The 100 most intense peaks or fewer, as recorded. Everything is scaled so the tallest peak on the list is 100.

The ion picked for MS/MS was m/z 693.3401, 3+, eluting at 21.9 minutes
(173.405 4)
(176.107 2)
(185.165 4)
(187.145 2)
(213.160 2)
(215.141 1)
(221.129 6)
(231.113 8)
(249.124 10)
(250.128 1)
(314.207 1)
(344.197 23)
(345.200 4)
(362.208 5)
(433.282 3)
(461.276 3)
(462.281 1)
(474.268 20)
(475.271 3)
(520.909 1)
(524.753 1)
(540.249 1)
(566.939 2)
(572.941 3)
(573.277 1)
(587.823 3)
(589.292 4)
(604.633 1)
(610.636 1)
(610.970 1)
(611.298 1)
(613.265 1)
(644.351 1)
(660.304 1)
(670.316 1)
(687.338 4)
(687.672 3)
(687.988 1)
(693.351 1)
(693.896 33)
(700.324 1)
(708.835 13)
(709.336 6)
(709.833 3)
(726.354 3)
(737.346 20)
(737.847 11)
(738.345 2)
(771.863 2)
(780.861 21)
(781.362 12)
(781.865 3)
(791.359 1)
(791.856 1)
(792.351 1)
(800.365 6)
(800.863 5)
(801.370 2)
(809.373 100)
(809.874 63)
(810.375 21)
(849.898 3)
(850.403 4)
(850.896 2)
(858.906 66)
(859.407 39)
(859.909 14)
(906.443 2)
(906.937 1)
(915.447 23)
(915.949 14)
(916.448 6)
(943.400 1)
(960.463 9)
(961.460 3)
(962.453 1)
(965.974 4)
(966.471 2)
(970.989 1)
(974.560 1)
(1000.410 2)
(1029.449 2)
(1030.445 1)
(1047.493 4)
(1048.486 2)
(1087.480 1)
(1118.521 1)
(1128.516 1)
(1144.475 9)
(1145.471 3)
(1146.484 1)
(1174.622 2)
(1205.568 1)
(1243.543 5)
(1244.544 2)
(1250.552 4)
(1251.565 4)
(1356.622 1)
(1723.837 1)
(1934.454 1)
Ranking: {"FTIVGSGPNSASPHHDPTTR": "99%"}
Modifications: none
Elemental formula: C89H136N28O30
Calculated monoisotopic mass: 2076.9977 Da
Mass error: +0.4 ppm
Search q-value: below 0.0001
Protein: Putative peptidase (FEAC_01050, A0A0D8FXW7)
Termini: one end was not made by the enzyme
Order taken from the database: S10-A11, S12-H14, P17-R20
Fragment annotation: y4+ at 474.268 | y5+ at 589.292 | y6+ at 726.354 | y9+ at 1047.493 | y11+ at 1205.568 | y12++ at 660.304 | y13++ at 708.835 | y14++ at 737.346 | y15++ at 780.861 | y16++ at 809.373 | y17++ at 858.906 | y17+++ at 572.941 | y18++ at 915.447 | y18+++ at 610.636 | y19++ at 965.974 | b2+ at 249.124 | b3+ at 362.208 | b4+ at 461.276 | y13-NH3++ at 700.324 | y15-H2O++ at 771.863 | y16-H2O++ at 800.365 | y17-H2O++ at 849.898 | y18-H2O++ at 906.443 | b2-H2O+ at 231.113 | b3-H2O+ at 344.197 | a2+ at 221.129 | a4+ at 433.282 | precursor-H2O+++ at 687.338 | int IV-CO at 185.165 | int TI-CO at 187.145 | int IV at 213.160 | int TI at 215.141 | int TIV at 314.207 | b2+ iso1 at 250.128 | b3-H2O+ iso1 at 345.200 | b4+ iso1 at 462.281 | y4+ iso1 at 475.271 | y17+++ iso1 at 573.277 | y18+++ iso1 at 610.970 | precursor-H2O+++ iso1 at 687.672 | y13++ iso1 at 709.336 | y13++ iso2 at 709.833 | y14++ iso1 at 737.847 | y14++ iso2 at 738.345 | y15++ iso1 at 781.362 | y15++ iso2 at 781.865 | y16-H2O++ iso1 at 800.863 | y16-H2O++ iso2 at 801.370 | y16++ iso1 at 809.874 | y16++ iso2 at 810.375 | y17-H2O++ iso1 at 850.403 | y17++ iso1 at 859.407 | y17++ iso2 at 859.909 | y18-H2O++ iso1 at 906.937 | y18++ iso1 at 915.949 | y18++ iso2 at 916.448 | y19++ iso1 at 966.471

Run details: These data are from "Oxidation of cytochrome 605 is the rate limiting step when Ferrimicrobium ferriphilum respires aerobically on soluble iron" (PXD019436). The sample was sourced from Ferrimicrobium acidiphilum DSM 19497. Sample details: strain: DSM 19497; material: cells. Digestion: trypsin. Run on Orbitrap Fusion, fragmented with HCD.